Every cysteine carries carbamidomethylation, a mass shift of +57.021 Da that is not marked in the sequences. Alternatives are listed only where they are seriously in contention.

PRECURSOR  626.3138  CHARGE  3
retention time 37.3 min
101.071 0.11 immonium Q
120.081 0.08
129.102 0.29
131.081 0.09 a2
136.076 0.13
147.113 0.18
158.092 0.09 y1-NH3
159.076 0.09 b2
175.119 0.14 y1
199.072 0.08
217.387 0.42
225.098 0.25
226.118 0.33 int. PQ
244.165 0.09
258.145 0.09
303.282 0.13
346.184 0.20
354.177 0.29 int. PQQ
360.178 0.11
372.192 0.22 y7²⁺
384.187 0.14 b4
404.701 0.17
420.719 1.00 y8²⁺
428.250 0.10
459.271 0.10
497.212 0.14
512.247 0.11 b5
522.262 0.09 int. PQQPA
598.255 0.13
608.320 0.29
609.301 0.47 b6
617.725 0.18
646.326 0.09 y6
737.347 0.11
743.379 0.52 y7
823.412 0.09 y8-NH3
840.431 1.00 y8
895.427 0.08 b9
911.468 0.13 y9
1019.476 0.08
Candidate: SAPQQPASQAAPPTQGQGR
Confidence: 0.99
Chemical formula: C77H125N27O28
Calculated monoisotopic mass: 1875.9187 Da
Precursor mass error: +0.4 ppm
Bonds covered: 10 of 18
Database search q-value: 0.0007
Residues whose order the peaks leave open: S1-A2, P3-Q4, A7-Q9, T14-G18

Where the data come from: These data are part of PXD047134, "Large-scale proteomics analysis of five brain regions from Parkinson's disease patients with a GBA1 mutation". The biological material was derived from Homo sapiens. The proteins had been digested by trypsin. For these measurements the instrument was Q Exactive HF and fragmentation was done by HCD.